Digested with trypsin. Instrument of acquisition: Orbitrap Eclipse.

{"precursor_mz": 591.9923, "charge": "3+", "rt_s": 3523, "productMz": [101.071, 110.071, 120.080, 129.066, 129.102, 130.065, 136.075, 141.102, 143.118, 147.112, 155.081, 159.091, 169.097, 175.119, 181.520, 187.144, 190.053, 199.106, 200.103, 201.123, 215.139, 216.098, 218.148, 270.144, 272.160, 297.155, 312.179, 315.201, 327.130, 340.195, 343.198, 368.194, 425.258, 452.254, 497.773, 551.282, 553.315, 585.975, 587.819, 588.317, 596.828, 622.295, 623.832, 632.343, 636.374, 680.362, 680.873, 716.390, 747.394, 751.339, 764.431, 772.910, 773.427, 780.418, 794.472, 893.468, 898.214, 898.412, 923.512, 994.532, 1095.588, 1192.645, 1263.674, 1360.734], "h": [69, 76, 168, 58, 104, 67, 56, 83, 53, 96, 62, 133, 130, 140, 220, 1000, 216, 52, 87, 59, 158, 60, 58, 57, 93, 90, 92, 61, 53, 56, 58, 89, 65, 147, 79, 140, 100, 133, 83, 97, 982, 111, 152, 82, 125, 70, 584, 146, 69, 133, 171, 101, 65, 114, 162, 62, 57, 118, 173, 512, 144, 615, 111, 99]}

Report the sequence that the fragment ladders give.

Precursor m/z = 591.9923, charge = 3+, neutral mass = 1772.955 Da.

Here is the y series, read from the C-terminus and starting from water plus a proton (19.018):
y1 175.119: +156.101 = R
y2 312.179: +137.060 = H
y3 425.258: +113.079 = L/I
y4 553.315: +128.057 = Q
y6 794.472: +241.157 = maybe L/I + Q; order not shown
y7 923.512: +129.040 = E
y8 994.532: +71.020 = A
y9 1095.588: +101.056 = T
y10 1192.645: +97.057 = P
y11 1263.674: +71.029 = A
y12 1360.734: +97.060 = P
MH+ minus the last y ion: 413.23 = a gap of unknown composition

b ladder (N-terminus first), start = proton (1.007):
b2 215.139: +214.132 = maybe L/I + T; order not shown
b3 272.160: +57.021 = G
b4 343.198: +71.038 = A
b(n) 780.418: +437.220 = a gap of unknown composition

Between the cleavages of b 343.198 and y 1360.734, by the precursor mass: 71.04 = A

Reading, N- to C-terminus: {214.132}GAAPAPTAE{241.157}QLHR (unresolved stretches are given as masses). L = Leu or Ile.

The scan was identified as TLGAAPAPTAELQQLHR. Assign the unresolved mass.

214.132 Da is TL, whose residues add up to 214.132.
241.157 Da is LQ, whose residues add up to 241.143.
The peptide's calculated mass is 1772.953 Da.

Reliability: very strong
Peak annotations: 101.071 = imm(Q); 110.071 = imm(H); 129.066 = internal GA; 141.102 = internal AP-28; 169.097 = internal AP; 175.119 = y1; 187.144 = a2; 199.106 = internal PT; 200.103 = internal GAA; 215.139 = b2; 270.144 = internal APT; 272.160 = b3; 297.155 = internal GAAP; 312.179 = y2; 315.201 = a4; 343.198 = b4; 425.258 = y3; 497.773 = y8(2+); 553.315 = y4; 587.819 = y10-18(2+); 588.317 = y10-17(2+); 596.828 = y10(2+); 623.832 = y11-17(2+); 632.343 = y11(2+); 680.873 = y12(2+); 716.390 = y13(2+); 780.418 = b9; 794.472 = y6; 923.512 = y7; 994.532 = y8; 1095.588 = y9; 1192.645 = y10; 1263.674 = y11; 1360.734 = y12